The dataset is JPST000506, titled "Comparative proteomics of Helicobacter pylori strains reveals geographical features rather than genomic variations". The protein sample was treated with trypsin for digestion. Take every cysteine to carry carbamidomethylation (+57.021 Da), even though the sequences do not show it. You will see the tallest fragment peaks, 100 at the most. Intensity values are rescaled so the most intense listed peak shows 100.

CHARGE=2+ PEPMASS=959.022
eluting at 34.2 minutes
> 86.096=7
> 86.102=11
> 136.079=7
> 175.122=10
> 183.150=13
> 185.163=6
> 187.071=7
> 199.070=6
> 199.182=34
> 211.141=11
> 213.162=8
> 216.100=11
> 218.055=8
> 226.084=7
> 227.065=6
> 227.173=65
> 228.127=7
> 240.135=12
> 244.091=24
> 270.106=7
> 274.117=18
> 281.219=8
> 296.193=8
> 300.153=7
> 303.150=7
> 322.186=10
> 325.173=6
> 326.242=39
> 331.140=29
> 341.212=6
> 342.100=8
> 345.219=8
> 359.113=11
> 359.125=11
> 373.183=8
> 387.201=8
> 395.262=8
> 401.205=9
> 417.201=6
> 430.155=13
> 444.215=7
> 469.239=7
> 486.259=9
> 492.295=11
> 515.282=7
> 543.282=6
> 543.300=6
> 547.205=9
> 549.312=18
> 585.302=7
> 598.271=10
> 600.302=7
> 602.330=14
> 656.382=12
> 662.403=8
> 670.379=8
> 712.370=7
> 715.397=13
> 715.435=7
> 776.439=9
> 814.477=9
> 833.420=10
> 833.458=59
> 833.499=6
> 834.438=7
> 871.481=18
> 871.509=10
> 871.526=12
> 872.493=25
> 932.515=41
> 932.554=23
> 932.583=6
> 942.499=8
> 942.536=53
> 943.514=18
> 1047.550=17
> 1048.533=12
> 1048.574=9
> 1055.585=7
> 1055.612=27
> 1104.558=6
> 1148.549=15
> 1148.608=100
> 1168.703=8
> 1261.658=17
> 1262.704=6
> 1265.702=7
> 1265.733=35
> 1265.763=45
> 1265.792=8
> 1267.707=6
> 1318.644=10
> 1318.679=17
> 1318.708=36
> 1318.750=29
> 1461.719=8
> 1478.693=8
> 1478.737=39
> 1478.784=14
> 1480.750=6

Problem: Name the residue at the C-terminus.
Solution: Residue: arginine (R).

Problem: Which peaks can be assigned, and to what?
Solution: 1148.608 is y11+ | 227.173 is b2+ | 833.458 is y8+ | 932.515 is y9+ | 326.242 is b3+ | 1478.737 is y14+ | 1318.708 is y13+ | 199.182 is a2+ | 331.140 is int LCG | 549.312 is y5+ | 1047.550 is y10+ | 656.382 is b6+ | 492.295 is y4+ | 175.122 is y1+ | 322.186 is y2+ | 776.439 is y7+ | 1461.719 is y14-NH3+ | 662.403 is y6+ | 515.282 is y10-H2O++ | 86.096 is imm L/I

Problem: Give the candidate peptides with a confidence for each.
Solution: LLVLCGITDVGNIGGIFR
Match confidence: 0.99

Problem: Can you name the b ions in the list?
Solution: b2, b3 and b6.

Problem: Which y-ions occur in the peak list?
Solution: y1, y2, y4, y5, y6, y7, y8, y9, y10, y11, y13 and y14.

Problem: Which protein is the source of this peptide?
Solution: 23S rRNA (Guanosine(2251)-2'-O)-methyltransferase RlmB (rlmB, A0AAE7P4K0, Helicobacter pylori), residues 87 to 104; number of other genes with the same peptide: 30.